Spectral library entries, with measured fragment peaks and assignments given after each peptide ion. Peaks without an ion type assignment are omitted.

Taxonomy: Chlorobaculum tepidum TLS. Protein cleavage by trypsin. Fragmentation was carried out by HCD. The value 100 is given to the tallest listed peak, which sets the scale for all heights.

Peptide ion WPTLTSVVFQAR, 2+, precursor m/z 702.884
521.283	28	y4+
620.351	42	y5+
719.420	25	y6+
806.451	63	y7+
907.498	100	y8+
1020.582	67	y9+
1121.630	81	y10+
1218.683	65	y11+
Match probability: 0.99

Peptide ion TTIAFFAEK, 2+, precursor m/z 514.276
185.092	25	b2-H2O+
185.128	11	internal IA
187.144	20	internal TI-CO
197.128	29	internal TI-H2O
203.102	49	b2+
215.139	10	internal TI
219.113	15	internal AF
258.145	14	y2-H2O+
276.156	16	y2+
295.144	10	internal FF
298.176	15	b3-H2O+
332.197	13	internal IAF
347.192	28	y3+
348.155	10	internal FAE
366.182	23	internal AFF
437.216	9	internal AFFA
494.261	30	y4+
495.224	8	internal FFAE
641.329	51	y5+
712.366	100	y6+
807.441	8	y7-H2O+
825.450	72	y7+
Match probability: 0.99

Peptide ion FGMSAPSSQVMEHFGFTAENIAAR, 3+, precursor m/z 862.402
185.092	14	internal PS
205.097	41	b2+
216.098	28	internal SQ
258.090	20	internal GMS-H2O
276.101	14	internal GMS
315.166	10	internal SQV
400.183	33	internal PSSQ
499.253	23	internal PSSQV
544.320	25	y5+
673.359	14	y6+
744.402	14	y7+
845.447	27	y8+
1046.506	23	y19++
1047.003	40	y19++ M+1
1049.537	100	y10+
1196.605	76	y11+
1333.664	46	y12+
1462.712	34	y13+
1593.745	62	y14+
1692.821	15	y15+
Match probability: 0.99